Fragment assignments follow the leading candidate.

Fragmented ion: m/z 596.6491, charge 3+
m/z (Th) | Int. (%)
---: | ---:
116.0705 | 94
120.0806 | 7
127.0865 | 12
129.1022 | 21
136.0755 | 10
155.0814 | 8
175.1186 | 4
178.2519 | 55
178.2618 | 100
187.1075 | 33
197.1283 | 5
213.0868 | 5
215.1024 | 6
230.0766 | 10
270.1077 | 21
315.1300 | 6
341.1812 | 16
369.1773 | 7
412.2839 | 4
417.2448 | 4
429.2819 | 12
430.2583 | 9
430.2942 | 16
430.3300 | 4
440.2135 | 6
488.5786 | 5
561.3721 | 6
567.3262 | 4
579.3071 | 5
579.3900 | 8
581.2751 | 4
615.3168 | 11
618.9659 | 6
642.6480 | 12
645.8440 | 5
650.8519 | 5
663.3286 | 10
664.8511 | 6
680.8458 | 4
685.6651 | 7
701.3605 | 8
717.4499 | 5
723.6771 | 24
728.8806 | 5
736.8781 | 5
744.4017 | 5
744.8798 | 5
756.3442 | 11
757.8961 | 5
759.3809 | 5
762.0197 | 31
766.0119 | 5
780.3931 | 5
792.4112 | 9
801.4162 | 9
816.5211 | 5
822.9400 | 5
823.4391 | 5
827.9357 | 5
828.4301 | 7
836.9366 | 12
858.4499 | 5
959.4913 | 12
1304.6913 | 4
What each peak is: 116.0705 = y1, 187.1075 = y2, 155.0814 = b2, 270.1077 = b3, 369.1773 = b4, 440.2135 = b5, 759.3809 = b7, 858.4499 = b8, 959.4913 = b9, 701.3605 = b13++, 757.8961 = b14++, 801.4162 = b15++, 836.9366 = b16++, 792.4112 = b15-H2O++, 827.9357 = b16-H2O++, 828.4301 = b16-NH3++, 127.0865 = a2, 341.1812 = a4, 315.1300 = internal DAQ, 136.0755 = imm(Y)
Top candidate: GPDVAYRVTKDAQLSAP
ID confidence: 99%
PTMs: none | Formula: C78H126N22O26 | Calculated mass: 1786.9214 Da | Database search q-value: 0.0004 | Source protein: Collagen alpha-1(V) chain (COL5A1, P20908) | Location: 70-86 | Measured neutral mass: 1786.925 Da

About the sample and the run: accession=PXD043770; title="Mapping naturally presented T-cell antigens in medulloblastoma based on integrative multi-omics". The sample is from Homo sapiens. Recorded for this sample: material: brain tumor tissue; clinical group: medulloblastoma; extract: HLA class II immunoprecipitation (Tü39 and L243). The workflow contained no protease digestion step. Instrument: Orbitrap Fusion Lumos (fragmentation by HCD).